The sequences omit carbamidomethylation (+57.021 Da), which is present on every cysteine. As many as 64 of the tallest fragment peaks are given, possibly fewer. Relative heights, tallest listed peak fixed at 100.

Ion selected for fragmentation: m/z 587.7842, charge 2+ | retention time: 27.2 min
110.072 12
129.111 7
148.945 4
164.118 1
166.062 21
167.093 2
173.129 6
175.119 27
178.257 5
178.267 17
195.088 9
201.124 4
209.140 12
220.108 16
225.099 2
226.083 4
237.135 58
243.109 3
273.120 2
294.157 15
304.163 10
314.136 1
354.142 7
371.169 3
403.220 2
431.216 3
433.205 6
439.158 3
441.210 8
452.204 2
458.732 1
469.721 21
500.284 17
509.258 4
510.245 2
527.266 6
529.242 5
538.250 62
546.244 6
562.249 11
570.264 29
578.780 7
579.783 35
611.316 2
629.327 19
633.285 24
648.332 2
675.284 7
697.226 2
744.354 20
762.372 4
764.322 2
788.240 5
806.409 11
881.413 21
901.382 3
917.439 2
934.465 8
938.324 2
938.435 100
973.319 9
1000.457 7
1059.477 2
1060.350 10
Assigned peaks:
ion	m/z
y1 +R	175.119
y4 +PID	500.284
y5 +E	629.327
y6 +D	744.354
y7 +H	881.413
y7++	441.210
y8 +G	938.435
y8++	469.721
y9++ +H	538.250
b2 +VH	237.135
b3 +G	294.157
b4 +H	431.216
b5 +D	546.244
b6 +E	675.284
b9 +PID	1000.457
y2-NH3	273.120
y5-H2O	611.316
y9-H2O++	529.242
a2	209.140
a4	403.220
prec-H2O++	578.780
int(HG-CO)	167.093
int(HG)	195.088
int(GHDE)	439.158
imm H	110.072
Leading candidate: VHGHDEPIDR
Probability correct: 99%
Next best: none found
Modifications: none; Calculated mass: 1173.5527 Da; Share of listed intensity explained: 60%; Source protein: Probable 4-hydroxyphenylpyruvate dioxygenase protein (RHE_CH01745, Q2K9E6); Residues: 286-295; Order not shown by the fragments: P7-D9

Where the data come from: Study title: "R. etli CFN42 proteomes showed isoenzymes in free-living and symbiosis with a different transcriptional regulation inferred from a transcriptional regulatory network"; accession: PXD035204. The biological source of the sample is Rhizobium etli CFN 42. Experimental condition: strain: CFN42; material: free-living cells; setting: free-living culture; time: 6 h growth; medium: minimal medium with ammonium chloride and succinate. Proteolytic enzyme: trypsin. Tandem mass spectra were obtained on LTQ by means of HCD fragmentation.